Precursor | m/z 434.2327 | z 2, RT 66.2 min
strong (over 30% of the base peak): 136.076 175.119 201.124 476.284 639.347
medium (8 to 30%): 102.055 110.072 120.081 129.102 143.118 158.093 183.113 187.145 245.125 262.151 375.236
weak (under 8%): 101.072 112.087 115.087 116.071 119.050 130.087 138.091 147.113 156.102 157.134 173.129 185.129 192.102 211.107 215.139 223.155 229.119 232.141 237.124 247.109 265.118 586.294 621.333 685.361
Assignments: y1 at 175.119, y2 at 262.151, y3 at 375.236, y4 at 476.284, y5 at 639.347, b2 at 229.119, y1-NH3 at 158.093, y2-NH3 at 245.125, y5-H2O at 621.333, b2-H2O at 211.107, a1 at 102.055, a2 at 201.124, int. TI-CO at 187.145, int. TI at 215.139, int. YT-CO at 237.124, int. YT-H2O at 247.109, int. YT at 265.118, immonium R-NH3 at 112.087, immonium Y at 136.076
Leading candidate: EVYTISR (confidence 0.99)
Modified residues: none
Calculated monoisotopic mass: 866.4498 Da
Precursor error: +1.2 ppm
Share of listed intensity explained: 67%
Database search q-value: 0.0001
Source protein: Translation initiation factor IF-2 (infB, Q7WHG2)
Residues: 910-916
Neutral mass: 866.451 Da
Stretches of unproven order: E1-V2

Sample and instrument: The biological material was derived from Bordetella bronchiseptica. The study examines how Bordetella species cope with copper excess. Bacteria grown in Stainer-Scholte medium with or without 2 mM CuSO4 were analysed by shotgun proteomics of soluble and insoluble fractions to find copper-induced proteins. Conditions of this sample: material: cells; medium: Stainer-Scholte medium. The proteins had been digested by trypsin. MS/MS acquired on Q Exactive.